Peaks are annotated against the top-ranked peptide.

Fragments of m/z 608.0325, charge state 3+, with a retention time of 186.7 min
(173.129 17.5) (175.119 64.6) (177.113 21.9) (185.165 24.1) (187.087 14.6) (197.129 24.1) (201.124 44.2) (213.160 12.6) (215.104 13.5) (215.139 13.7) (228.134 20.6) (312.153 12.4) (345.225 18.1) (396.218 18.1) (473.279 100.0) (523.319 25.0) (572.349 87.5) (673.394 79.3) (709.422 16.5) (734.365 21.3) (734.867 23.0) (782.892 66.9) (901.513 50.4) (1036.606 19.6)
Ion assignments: 175.119 is y1 +R; 345.225 is y3 +VA; 473.279 is y4 +Q; 572.349 is y5 +V; 673.394 is y6 +T; 901.513 is y8 +DL; 197.129 is b2 +VP; 523.319 is b5 +VIN; 709.422 is b7 +VS; 1036.606 is b10 +LVD; 173.129 is int. SL-CO; 185.165 is int. VI-CO; 201.124 is int. SL; 213.160 is int. VI; 215.104 is int. VD; 215.139 is int. LT; 228.134 is int. IN
Likeliest peptide: VPVINVSLVDLTVQVAR
Reliability: 0.99
Molecular formula: C82H144N22O24
Matched intensity: 78%
Bonds covered: 10 of 16
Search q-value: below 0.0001
Species: Pseudomonas aeruginosa
Precursor neutral mass: 1821.076 Da
Residues whose order the peaks leave open: V1-P2, V3-N5, V6-S7, L8-V9, V15-A16

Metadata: Sample: Pseudomonas aeruginosa PAO1. Conditions of this sample: material: cells; medium: M9 minimal medium; time: 16 h (mid-log phase). enzyme=trypsin. Instrument of acquisition: Q Exactive.